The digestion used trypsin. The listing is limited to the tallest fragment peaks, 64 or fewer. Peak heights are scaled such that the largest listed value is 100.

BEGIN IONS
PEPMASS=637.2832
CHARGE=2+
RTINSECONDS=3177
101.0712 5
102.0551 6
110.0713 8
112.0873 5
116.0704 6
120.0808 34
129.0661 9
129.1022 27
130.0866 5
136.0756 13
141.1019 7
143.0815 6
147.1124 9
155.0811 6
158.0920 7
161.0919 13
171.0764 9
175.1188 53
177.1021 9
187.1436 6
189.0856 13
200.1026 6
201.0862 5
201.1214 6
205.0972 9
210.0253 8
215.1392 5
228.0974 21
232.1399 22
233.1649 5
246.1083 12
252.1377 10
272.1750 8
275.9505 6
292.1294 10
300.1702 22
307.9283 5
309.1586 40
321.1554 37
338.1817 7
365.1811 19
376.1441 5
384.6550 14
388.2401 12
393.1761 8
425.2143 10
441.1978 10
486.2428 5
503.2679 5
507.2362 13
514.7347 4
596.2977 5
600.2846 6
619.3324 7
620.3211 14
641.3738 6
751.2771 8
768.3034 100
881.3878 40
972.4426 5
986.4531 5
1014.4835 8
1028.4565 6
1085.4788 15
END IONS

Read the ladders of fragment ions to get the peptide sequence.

The precursor, m/z 637.2832 with charge state 2+, has neutral mass 1272.552 Da.

The y ladder begins at 19.018 (water plus a proton) and is read from the C-terminus:
y1 175.1188: +156.1010 = R
y2 232.1399: +57.0211 = G
y3 388.2401: +156.1002 = R
y4 503.2679: +115.0278 = D
y ion 768.3034: +265.0355 = an unresolved gap
y ion 881.3878: +113.0844 = L/I
y ion 1028.4565: +147.0687 = F
y ion 1085.4788: +57.0223 = G
Taking the last y ion from MH+ leaves 188.08 = perhaps G + M, or S + T (order unknown)

From a start of one proton (1.007), the b ions read from the N-terminal end:
b2 189.0856: +188.0783 = perhaps G + M, or S + T (order unknown)
b3 246.1083: +57.0227 = G
b4 393.1761: +147.0678 = F

Reading, N- to C-terminus: {188.0783}GFL{265.0355}DRGR (unresolved stretches are given as masses). Read L as L or I.

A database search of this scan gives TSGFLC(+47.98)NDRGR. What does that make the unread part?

The gap of 188.0783 is TS, calculated 188.080.
The gap of 265.0355 is C(+47.98)N, calculated 265.037.
Total: 1272.552 Da calculated, 1272.552 Da from the precursor.

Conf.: 90%
Peak annotations: 768.3034 y6 | 175.1188 y1 | 881.3878 y7 | 309.1586 y5^2 | 120.0808 F immonium | 232.1399 y2 | 228.0974 b3-H2O | 365.1811 a4 | 1085.4788 y9 | 384.6550 y6^2 | 161.0919 a2 | 189.0856 b2 | 246.1083 b3 | 388.2401 y3 | 292.1294 SGF internal | 441.1978 y7^2 | 177.1021 GF-CO internal | 205.0972 GF internal | 171.0764 b2-H2O | 751.2771 y6-NH3 | 393.1761 b4 | 158.0920 y1-NH3 | 600.2846 y5-NH3 | 1028.4565 y8 | 486.2428 y4-NH3 | 112.0873 R-NH3 immonium | 503.2679 y4 | 376.1441 y6-NH3^2 | 514.7347 y8^2